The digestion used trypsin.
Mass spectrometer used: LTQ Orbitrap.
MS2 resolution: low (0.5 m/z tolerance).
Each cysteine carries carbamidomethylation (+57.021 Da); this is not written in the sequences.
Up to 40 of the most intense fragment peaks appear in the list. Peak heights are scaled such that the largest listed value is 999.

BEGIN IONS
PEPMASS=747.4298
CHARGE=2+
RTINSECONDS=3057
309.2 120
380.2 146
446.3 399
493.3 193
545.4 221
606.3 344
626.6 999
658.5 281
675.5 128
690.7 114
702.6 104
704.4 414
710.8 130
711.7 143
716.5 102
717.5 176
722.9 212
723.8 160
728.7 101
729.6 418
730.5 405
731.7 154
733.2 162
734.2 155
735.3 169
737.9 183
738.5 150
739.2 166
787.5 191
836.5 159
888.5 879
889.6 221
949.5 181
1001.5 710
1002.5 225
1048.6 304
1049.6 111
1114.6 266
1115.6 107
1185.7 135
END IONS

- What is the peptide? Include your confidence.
    LEHLITELVHQR(+6.02): 99%

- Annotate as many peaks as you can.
  626.6: y10²⁺
888.5: y7
1001.5: y8
446.3: y3
606.3: b5
1048.6: b9
658.5: y5
1114.6: y9
1002.5: y8 iso1
889.6: y7 iso1
545.4: y4
493.3: b4
787.5: y6
949.5: b8
836.5: b7
738.5: p-H2O²⁺
380.2: b3
1185.7: b10
309.2: y2
1049.6: b9 iso1
1115.6: y9 iso1

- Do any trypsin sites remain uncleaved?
  It has none.

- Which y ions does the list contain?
  y2, y3, y4, y5, y6, y7, y8, y9 and y10.

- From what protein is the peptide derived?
  Cytoplasmic dynein 1 heavy chain 1 (Dync1h1, Q9JHU4), residues 1806 to 1817.